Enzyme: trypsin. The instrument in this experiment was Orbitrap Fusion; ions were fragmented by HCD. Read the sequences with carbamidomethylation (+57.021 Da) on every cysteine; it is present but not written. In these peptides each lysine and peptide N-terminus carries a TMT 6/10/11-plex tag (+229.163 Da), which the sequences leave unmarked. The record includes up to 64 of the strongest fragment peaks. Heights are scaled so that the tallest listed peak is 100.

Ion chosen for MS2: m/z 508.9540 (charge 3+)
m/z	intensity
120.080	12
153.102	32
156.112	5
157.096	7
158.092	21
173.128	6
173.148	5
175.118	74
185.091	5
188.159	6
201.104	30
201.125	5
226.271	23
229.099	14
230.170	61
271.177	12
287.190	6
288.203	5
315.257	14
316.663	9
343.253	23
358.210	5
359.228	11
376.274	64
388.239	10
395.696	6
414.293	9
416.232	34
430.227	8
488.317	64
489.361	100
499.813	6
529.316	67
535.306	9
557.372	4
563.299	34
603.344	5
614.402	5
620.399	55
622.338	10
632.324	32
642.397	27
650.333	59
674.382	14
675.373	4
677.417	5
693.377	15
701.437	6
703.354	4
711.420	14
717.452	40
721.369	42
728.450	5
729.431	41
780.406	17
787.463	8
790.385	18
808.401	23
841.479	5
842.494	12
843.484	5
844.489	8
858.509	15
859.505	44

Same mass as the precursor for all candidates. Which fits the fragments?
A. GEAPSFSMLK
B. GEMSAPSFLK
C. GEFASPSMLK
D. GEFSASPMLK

GEFSASPMLK, choice D. Totals of matched b and y ions: 5 for A, 4 for B, 7 for C and 11 for D.

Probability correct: 99%
Annotated peaks:
y(1) 376.274
y(2) 489.361
y(3) 620.399
y(4) 717.452
y(4)++ 359.228
b(1) 287.190
b(2) 416.232
b(3) 563.299
b(4) 650.333
b(5) 721.369
b(6) 808.401
y(5)-NH3 787.463
b(4)-H2O 632.324
b(5)-H2O 703.354
b(6)-H2O 790.385
a(2) 388.239
a(3) 535.306
a(4) 622.338
a(5) 693.377
a(6) 780.406
int. SP-CO 157.096
int. SP 185.091
int. PM-CO 201.104
int. PM 229.099
imm. F 120.080
whole tag 230.170